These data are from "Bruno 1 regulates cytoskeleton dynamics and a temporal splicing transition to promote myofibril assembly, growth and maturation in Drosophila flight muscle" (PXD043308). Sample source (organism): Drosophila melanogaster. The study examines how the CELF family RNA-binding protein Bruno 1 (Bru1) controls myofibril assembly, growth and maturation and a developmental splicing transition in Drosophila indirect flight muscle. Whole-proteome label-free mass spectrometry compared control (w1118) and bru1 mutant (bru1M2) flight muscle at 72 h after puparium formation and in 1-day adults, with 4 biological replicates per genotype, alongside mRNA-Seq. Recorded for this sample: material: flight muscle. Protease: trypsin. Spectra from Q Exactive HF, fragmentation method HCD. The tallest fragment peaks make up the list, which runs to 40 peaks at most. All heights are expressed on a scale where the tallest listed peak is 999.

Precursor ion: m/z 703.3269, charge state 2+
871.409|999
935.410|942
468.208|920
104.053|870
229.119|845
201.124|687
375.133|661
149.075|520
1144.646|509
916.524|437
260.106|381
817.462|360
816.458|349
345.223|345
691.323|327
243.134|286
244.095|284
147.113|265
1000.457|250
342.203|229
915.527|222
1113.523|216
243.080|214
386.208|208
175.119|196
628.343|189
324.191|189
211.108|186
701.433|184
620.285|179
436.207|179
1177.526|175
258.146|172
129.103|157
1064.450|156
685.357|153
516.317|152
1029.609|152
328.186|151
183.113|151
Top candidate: EVIEPM[Oxidation]AC[Carbamidomethyl]DGLR, probability 99%
Modifications: oxidation on M6 and carbamidomethylation on C8
Bond coverage: 7 of 11
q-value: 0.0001
Organism: Drosophila melanogaster
Neutral mass: 1404.639 Da
Stretches of unproven order: E1-V2, P5-M6, C8-D9, G10-L11
Marked peaks:
| m/z | ion |
|---|---|
| 871.409 | y8-CH4SO |
| 935.410 | y8 |
| 468.208 | y8++ |
| 104.053 | immonium M |
| 229.119 | b2 |
| 201.124 | a2 |
| 345.223 | y3 |
| 691.323 | y6 |
| 243.134 | int. IE |
| 1000.457 | y9-CH4SO |
| 342.203 | b3 |
| 175.119 | y1 |
| 324.191 | b3-H2O |
| 211.108 | b2-H2O |
| 620.285 | y5 |
| 436.207 | y8-CH4SO++ |
| 1177.526 | y10 |
| 1064.450 | y9 |